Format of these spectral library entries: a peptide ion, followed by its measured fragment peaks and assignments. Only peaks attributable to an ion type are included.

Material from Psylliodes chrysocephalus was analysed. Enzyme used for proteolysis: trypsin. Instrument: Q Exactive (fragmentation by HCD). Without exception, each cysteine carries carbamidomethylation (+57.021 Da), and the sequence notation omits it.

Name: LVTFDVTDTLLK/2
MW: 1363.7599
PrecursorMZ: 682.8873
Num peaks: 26
120.081 231 imm. F
129.102 226 y1-H2O
130.087 61 y1-NH3
147.113 132 y1
173.128 62 internal VT-CO
183.113 56 internal VT-H2O
185.165 999 a2
187.144 70 internal TL-CO
197.128 69 internal TL-H2O
201.123 186 internal VT
213.160 613 b2
215.139 103 internal TL
221.128 351 internal TF-CO
249.123 118 internal TF
260.197 95 y2
263.102 62 internal FD
296.196 103 b3-H2O
314.208 132 b3
364.150 138 internal TFD
474.329 95 y4
673.875 50 precursor-H2O 2+
690.403 212 y6
789.473 136 y7
904.499 383 y8
1051.568 197 y9
1152.614 498 y10
Reliability: secure, 99%

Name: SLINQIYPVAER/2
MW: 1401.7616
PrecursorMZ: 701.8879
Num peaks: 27
101.071 50 imm. Q
102.056 81 imm. E
136.076 231 imm. Y
173.128 387 a2
175.119 164 y1
201.123 549 b2
228.134 142 internal IN
243.109 236 internal NQ
296.196 43 b3-H2O
304.161 49 y2
314.207 148 b3
356.192 293 internal INQ
375.199 77 y3
428.250 91 b4
479.265 46 y8-H2O 2+
538.298 41 b5-H2O
539.282 90 b5-NH3
554.292 42 y5-NH3
556.309 106 b5
571.320 676 y5
734.383 999 y6
847.467 537 y7
958.497 49 y8-NH3
975.526 246 y8
1072.539 73 y9-NH3
1089.568 493 y9
1202.655 82 y10
Reliability: secure, 99%

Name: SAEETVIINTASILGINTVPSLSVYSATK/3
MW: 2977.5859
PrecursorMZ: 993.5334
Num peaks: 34
216.098 34 internal NT
228.135 31 internal IN
259.092 44 internal EE
288.119 59 b3
329.183 47 internal INT
406.230 47 y4
417.161 74 b4
500.198 107 b5-H2O
518.208 59 b5
526.784 114 y10 2+
569.293 83 y5
599.267 228 b6-H2O
617.278 136 b6
668.365 34 y6
712.349 94 b7-H2O
730.365 123 b7
755.393 79 y7
825.441 35 b8-H2O
843.443 61 b8
868.473 31 y8
955.514 42 y9
1034.551 38 y10-H2O
1052.562 999 y10
1111.564 26 b11-H2O
1151.633 112 y11
1198.602 30 b12-H2O
1252.670 83 y12
1348.724 34 y13-H2O
1349.695 40 y13-NH3
1366.721 145 y13
1518.806 29 y15-H2O
1519.810 38 y15-NH3
1536.833 95 y15
1649.906 40 y16
Reliability: secure, 99%

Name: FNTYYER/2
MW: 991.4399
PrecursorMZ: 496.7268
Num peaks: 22
74.061 87 imm. T
84.045 128 imm. E-H2O
87.056 59 imm. N
102.055 86 imm. E
120.081 999 imm. F
136.076 107 imm. Y
158.091 40 y1-NH3
175.119 496 y1
234.123 48 a2
245.092 107 b2-NH3
262.118 119 b2
304.160 48 y2
345.155 159 b3-H2O
346.140 87 b3-NH3
363.165 99 b3
414.188 30 y6-H2O 2+
414.683 30 y6-NH3 2+
467.225 214 y3
630.294 140 y4
731.333 227 y5
828.350 52 y6-NH3
845.371 63 y6
Reliability: secure, 99%